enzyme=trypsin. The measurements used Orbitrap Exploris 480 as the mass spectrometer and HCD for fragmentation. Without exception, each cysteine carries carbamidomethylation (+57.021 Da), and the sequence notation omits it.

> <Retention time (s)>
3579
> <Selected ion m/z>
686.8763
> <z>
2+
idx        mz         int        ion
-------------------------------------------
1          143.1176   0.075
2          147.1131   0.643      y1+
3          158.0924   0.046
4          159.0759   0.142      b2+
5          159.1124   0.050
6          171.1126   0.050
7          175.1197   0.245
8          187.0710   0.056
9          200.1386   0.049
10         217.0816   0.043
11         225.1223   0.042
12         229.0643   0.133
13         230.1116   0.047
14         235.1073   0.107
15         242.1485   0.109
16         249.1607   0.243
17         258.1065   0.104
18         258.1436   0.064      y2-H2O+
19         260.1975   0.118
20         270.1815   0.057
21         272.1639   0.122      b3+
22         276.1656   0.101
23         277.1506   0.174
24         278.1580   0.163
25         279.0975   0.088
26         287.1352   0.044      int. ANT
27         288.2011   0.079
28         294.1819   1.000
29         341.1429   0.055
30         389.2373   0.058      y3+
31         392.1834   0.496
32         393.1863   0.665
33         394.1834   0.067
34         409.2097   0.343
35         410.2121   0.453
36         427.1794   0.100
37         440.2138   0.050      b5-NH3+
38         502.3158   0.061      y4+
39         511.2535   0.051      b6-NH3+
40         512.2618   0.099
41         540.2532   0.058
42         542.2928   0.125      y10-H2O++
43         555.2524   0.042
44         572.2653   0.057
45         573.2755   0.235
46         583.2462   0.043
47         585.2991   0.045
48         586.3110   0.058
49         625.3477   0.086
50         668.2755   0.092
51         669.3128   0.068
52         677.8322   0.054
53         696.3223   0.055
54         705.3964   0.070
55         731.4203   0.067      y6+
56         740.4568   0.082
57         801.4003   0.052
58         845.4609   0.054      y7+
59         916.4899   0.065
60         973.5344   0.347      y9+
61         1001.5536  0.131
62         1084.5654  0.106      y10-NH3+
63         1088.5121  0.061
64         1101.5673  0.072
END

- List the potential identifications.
  SALQGANTQLLEK
Estimated confidence: 99%
Competing matches: none in contention

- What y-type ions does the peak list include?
  y1, y3, y4, y6, y7 and y9.

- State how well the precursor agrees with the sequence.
  The computed m/z is 686.8752; the error is therefore +1.6 ppm.